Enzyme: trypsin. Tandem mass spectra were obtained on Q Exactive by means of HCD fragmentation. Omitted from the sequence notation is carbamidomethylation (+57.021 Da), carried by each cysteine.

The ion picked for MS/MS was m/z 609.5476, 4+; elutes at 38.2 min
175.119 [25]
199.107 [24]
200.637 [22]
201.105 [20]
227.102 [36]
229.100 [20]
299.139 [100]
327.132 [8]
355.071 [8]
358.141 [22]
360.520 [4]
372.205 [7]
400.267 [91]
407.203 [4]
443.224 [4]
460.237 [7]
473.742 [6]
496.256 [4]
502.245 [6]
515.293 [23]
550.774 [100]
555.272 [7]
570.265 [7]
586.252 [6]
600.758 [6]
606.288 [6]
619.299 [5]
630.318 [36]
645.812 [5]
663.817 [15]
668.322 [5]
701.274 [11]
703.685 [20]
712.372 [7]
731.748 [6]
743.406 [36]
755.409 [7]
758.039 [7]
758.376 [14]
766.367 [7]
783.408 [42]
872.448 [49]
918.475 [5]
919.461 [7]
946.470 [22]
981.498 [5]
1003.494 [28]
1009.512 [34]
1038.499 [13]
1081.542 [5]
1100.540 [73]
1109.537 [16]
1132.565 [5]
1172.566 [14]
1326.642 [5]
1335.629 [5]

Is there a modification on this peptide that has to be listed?
Yes, report a diglycine remnant of ubiquitin on K6.

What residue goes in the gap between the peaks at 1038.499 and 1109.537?
Spacing 71.038 -> alanine (A), residue mass 71.037.

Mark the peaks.
m/z 175.119: y1
m/z 199.107: internal PE-CO
m/z 200.637: y3 2+
m/z 201.105: internal PM-CO
m/z 227.102: internal PE
m/z 229.100: internal PM
m/z 299.139: a2
m/z 327.132: b2
m/z 358.141: internal EPM
m/z 372.205: y6 2+
m/z 400.267: y3
m/z 407.203: internal YSR
m/z 443.224: internal K[GG]EA
m/z 502.245: y8 2+
m/z 515.293: y4
m/z 550.774: y9 2+
m/z 555.272: b8 2+
m/z 570.265: b4
m/z 586.252: internal PMELD
m/z 606.288: y10-H2O 2+
m/z 630.318: y5
m/z 663.817: y11 2+
m/z 668.322: b10 2+
m/z 703.685: y17 3+
m/z 743.406: y6
m/z 758.039: y18 3+
m/z 758.376: y18 3+ 13C
m/z 766.367: internal PK[GG]EAPE
m/z 872.448: y7
m/z 1003.494: y8
m/z 1038.499: b7
m/z 1081.542: a8
m/z 1100.540: y9
m/z 1109.537: b8
m/z 1326.642: y11
m/z 1335.629: b10

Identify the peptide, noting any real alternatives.
1. YYSRPK[GG]EAPEPMELDDPKR - near certain

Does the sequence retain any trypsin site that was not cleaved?
After K18; 1 in total.

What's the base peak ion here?
Ion a2 is the peak at m/z 299.139: the first 2 residues (YY), charge 1+, minus CO.

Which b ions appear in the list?
b2, b4, b7, b8 and b10.

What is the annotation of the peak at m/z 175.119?
That's y1 at m/z 175.119, in other words the last residue (R), charge 1+.